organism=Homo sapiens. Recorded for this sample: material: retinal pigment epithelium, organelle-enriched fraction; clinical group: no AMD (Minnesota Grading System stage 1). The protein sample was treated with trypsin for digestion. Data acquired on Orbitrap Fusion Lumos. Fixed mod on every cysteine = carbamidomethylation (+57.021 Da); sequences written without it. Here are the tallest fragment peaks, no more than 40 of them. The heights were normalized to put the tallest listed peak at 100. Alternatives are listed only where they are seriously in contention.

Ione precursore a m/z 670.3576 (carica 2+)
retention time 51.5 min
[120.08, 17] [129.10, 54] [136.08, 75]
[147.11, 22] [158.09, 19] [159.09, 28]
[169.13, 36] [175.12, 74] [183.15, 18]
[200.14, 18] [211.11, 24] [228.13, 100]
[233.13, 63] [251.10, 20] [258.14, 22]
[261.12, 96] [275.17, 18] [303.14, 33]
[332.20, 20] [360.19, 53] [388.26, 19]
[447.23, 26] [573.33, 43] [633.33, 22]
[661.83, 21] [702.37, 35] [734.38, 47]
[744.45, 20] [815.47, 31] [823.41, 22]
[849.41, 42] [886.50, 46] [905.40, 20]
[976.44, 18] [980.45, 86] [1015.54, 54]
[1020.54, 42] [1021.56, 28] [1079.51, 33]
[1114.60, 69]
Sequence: YREFLNLQTR (confidence 90%)
Modifications: none | Molecular formula: C60H94N18O17 | Monoisotopic mass: 1338.7044 Da | Mass error: -2.8 ppm | Explained intensity: 20% | Protein match: Sorting nexin-19 (SNX19, Q92543) | Residues: 583-592 | Neutral mass: 1338.701 Da
Fragment ions: y_1 = 175.12, y_6 = 744.45, y_8 = 1020.54, b_6 = 823.41, y_1-NH3 = 158.09, b_2-NH3 = 303.14, immonium F = 120.08, immonium Y = 136.08